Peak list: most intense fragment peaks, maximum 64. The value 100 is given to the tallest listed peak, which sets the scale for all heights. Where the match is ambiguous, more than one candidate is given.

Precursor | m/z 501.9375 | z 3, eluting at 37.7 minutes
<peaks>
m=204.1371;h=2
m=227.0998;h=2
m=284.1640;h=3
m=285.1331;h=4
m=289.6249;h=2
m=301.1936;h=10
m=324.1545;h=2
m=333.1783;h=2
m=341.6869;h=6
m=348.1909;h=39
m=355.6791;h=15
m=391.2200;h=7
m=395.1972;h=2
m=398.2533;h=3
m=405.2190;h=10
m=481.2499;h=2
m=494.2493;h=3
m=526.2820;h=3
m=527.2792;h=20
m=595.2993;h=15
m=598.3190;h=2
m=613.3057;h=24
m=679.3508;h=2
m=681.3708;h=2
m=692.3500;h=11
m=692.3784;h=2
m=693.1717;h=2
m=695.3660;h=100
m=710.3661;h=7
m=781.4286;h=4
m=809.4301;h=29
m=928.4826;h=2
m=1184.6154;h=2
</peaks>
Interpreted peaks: 204.1371 y2 | 527.2792 y5 | 598.3190 y6 | 695.3660 y7 | 348.1909 y7²⁺ | 285.1331 b2 | 526.2820 b4 | 613.3057 b5 | 710.3661 b6 | 355.6791 b6²⁺ | 809.4301 b7 | 405.2190 b7²⁺ | 679.3508 b13²⁺ | 284.1640 y3-NH3 | 481.2499 y10-NH3²⁺ | 595.2993 b5-H2O | 692.3500 b6-H2O | 324.1545 internal-PEP
Suggested sequence: FHIQSPVPAPEPGK [high, 99%]
Elemental formula: C70H106N18O19
Calculated mass: 1502.7882 Da
Mass error: +1.7 ppm
Intensity explained: 85%
Cleavages seen: 9 of 13
Residues the ladder does not order: F1-H2, I3-Q4, P10-P12

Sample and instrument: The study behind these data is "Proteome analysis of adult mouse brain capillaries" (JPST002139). The material is from Mus musculus. Sample conditions: time: adult. enzyme=trypsin. MS instrument: TripleTOF 5600.